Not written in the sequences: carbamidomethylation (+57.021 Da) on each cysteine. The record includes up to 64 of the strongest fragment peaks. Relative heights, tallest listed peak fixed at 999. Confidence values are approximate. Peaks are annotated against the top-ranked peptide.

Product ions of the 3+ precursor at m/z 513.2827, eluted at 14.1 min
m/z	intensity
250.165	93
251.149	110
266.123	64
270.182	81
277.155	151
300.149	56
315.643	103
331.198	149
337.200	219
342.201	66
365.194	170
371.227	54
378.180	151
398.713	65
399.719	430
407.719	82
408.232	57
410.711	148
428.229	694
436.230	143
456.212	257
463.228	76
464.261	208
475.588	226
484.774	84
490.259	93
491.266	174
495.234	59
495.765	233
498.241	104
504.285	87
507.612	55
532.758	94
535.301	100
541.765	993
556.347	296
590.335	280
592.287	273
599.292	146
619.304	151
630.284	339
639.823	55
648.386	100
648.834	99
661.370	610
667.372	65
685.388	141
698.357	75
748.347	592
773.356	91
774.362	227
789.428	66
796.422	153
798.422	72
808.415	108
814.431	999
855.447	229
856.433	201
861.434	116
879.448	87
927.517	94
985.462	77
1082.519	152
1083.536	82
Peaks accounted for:
498.24,y4
599.29,y5 +T
300.15,y5(2+)
698.36,y6 +V
856.43,y8 +GT
985.46,y9 +E
1082.52,y10 +P
541.77,y10(2+)
592.29,y11(2+) +T
648.83,y12(2+) +L
475.59,y13(3+) +K
532.76,y10-18(2+)
639.82,y12-18(2+)
507.61,prec-17(3+)
Ranked matches: {"IKLTPEGTVTHEGR": "99%"}
Mods: none
Molecular formula: C66H112N20O22
Error: +0.2 ppm
Bonds covered: 9 of 13
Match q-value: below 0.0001
Measured neutral mass: 1536.826 Da
Likely co-fragmented peptide: GLGHAVLCAK (2+), giving b4 365.19, y3 378.18, b5 436.23, y4 491.27, b6 535.30, y5 590.34, b7 648.39, y6 661.37, b8 808.42, y8 855.45, b9 879.45

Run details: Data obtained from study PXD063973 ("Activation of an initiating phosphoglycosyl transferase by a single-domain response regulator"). Sample origin: Myxococcus xanthus DK 1622. Sample details: strain: DK1622 background; material: cells. Protein digestion was performed with trypsin. Note that the data were acquired on Orbitrap Exploris 480 with HCD fragmentation.